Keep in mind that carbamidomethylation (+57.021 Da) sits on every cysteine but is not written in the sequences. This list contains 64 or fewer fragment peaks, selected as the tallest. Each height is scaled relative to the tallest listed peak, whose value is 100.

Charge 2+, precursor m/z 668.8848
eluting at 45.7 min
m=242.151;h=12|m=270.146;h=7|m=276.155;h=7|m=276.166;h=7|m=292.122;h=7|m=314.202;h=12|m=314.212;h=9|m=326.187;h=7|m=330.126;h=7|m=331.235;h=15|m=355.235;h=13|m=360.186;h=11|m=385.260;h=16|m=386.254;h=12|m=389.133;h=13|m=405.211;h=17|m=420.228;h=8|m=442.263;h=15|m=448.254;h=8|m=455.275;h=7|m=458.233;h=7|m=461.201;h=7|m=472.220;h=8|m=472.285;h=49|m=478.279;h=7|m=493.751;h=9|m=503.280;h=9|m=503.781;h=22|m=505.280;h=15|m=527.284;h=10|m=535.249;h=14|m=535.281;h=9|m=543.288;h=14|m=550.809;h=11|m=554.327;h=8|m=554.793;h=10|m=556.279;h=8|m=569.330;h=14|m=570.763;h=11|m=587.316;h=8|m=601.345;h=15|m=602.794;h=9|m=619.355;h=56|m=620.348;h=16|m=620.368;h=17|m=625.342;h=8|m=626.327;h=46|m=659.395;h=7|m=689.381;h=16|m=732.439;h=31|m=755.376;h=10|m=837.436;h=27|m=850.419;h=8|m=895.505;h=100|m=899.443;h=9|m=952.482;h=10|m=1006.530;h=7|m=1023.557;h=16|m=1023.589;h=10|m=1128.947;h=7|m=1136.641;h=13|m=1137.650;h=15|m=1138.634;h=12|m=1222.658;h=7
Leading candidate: TVLQYLFSPLR, 99%
Mods: none
Formula: C64H101N15O16
Theoretical neutral mass: 1335.7551 Da
Error: -0.0 ppm
Bonds covered: 7 of 10
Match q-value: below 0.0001
Protein's organism: Caulobacter vibrioides
Ions assigned:
242.151 LQ internal
314.212 b3
385.260 y3
405.211 LQY internal
442.263 b4
448.254 y7 2+
472.285 y4
503.280 y8-H2O 2+
587.316 b5-H2O
601.345 y5-H2O
619.355 y5
732.439 y6
895.505 y7
1006.530 y8-NH3
1023.557 y8
1136.641 y9
1137.650 y9 iso1

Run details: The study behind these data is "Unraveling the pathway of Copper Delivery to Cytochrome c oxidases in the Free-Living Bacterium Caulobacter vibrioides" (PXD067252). Sampled organism(s): Caulobacter vibrioides NA1000. Conditions of this sample: strain: NA1000; material: whole cells. The digesting enzyme was trypsin. MS instrument: timsTOF Pro.